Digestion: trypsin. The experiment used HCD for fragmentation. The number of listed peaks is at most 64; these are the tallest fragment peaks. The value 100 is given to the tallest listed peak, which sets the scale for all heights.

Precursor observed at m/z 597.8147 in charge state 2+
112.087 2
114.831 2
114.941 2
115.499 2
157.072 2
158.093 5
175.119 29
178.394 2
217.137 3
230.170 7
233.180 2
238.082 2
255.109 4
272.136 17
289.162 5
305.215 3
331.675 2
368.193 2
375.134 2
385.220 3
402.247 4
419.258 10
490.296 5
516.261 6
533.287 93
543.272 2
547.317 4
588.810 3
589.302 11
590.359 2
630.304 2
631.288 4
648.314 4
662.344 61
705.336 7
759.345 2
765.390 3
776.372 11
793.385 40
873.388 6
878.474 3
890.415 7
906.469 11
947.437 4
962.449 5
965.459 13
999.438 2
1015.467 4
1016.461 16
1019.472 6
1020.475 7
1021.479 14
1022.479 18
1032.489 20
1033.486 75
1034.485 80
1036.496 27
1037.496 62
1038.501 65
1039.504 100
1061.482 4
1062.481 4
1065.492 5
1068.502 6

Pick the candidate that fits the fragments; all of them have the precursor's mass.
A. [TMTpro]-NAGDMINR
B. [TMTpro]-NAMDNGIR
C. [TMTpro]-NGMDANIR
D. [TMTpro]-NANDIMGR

Final answer: A, [TMTpro]-NAGDMINR. Matched b and y fragment ions: 13 for A, 5 for B, 5 for C and 5 for D.

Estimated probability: 99%
Fragment ions: 533.287 (y4); 662.344 (b4); 793.385 (b5); 175.119 (y1); 272.136 (y2-NH3); 589.302 (prec-NH3++); 776.372 (y7); 906.469 (b6); 419.258 (b1); 705.336 (y6); 516.261 (y4-NH3); 289.162 (y2); 490.296 (b2); 158.093 (y1-NH3); 402.247 (y3); 547.317 (b3); 631.288 (y5-NH3); 648.314 (y5); 385.220 (y3-NH3); 765.390 (a5); 588.810 (prec-H2O++); 878.474 (a6); 305.215 (cleaved tag); 630.304 (y5-H2O); 112.087 (imm(R-NH3)); 375.134 (int AGDM); 759.345 (y7-NH3)